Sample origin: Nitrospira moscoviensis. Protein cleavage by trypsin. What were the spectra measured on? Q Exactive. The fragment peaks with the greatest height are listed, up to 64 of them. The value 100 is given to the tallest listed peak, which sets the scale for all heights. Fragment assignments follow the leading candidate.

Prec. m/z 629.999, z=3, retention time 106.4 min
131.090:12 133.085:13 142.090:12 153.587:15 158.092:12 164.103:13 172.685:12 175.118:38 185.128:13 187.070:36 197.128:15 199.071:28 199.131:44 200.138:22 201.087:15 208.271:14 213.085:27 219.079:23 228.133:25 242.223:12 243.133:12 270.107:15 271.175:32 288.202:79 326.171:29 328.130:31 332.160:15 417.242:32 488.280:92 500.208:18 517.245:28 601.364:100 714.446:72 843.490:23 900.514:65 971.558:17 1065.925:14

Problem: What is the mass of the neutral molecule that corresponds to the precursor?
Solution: Neutral mass: 1886.975 Da; formula: (m/z − 1.00728) × 3.

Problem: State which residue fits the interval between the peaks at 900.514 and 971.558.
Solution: The difference is 71.044, which corresponds to alanine (A), residue mass 71.037.

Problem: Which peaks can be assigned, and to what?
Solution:
158.092 y1-17
175.118 y1
185.128 int. LA
187.070 int. GE
200.138 a2
201.087 int. EA
219.079 int. AM(+15.99)
228.133 b2
243.133 int. EL
271.175 a3
288.202 y2
332.160 int. LAM(+15.99)
417.242 y3
488.280 y4
517.245 b5
601.364 y5
714.446 y6
843.490 y7
900.514 y8
971.558 y9

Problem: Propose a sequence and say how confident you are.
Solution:
- NLAM(+15.99)ALASEAGELLAELR (0.99)

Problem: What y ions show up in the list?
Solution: y1, y2, y3, y4, y5, y6, y7, y8 and y9.

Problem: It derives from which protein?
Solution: MazG nucleotide pyrophosphohydrolase (NITMOv2_3338, A0A0K2GFK4), residues 28 to 45.

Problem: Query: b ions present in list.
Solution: b2 and b5.

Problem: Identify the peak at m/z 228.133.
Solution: m/z 228.133 corresponds to b2, i.e. the first 2 residues (NL), charge 1+.